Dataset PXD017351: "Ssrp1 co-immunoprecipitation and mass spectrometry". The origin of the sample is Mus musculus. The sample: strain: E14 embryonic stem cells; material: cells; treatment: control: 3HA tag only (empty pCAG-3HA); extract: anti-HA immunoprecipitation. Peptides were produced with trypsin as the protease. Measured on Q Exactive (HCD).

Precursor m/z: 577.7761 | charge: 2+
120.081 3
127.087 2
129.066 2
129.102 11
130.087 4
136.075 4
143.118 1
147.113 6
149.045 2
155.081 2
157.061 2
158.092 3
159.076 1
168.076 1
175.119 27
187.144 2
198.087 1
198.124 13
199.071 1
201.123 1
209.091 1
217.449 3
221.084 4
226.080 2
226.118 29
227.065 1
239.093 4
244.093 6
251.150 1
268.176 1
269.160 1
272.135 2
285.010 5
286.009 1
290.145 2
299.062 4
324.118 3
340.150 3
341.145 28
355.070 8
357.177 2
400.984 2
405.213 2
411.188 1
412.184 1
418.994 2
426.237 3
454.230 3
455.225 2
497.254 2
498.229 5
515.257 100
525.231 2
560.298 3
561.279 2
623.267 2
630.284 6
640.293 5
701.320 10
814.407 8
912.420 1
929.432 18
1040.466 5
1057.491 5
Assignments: y1+ +R = 175.119, y2+ +D = 290.145, y4+ +PQ = 515.257, y5+ +D = 630.284, y6+ +A = 701.320, y7+ +L = 814.407, y8+ +D = 929.432, y9+ +Q = 1057.491, b2+ +PQ = 226.118, b3+ +D = 341.145, b4+ +L = 454.230, b6+ +AD = 640.293, y1-NH3+ = 158.092, y2-H2O+ = 272.135, y4-NH3+ = 498.229, y9-NH3+ = 1040.466, b2-NH3+ = 209.091, b3-NH3+ = 324.118, b6-NH3+ = 623.267, a2+ = 198.124, a4+ = 426.237, internal-QD = 244.093, internal-QDL = 357.177, internal-ADPQ = 412.184
Assignment: PQDLADPQDR
Conf.: 99%
Modified residues: none | Molecular formula: C47H75N15O19 | Share of listed intensity explained: 73% | Taxon: Mus musculus | Peptide ends: one end was not made by the enzyme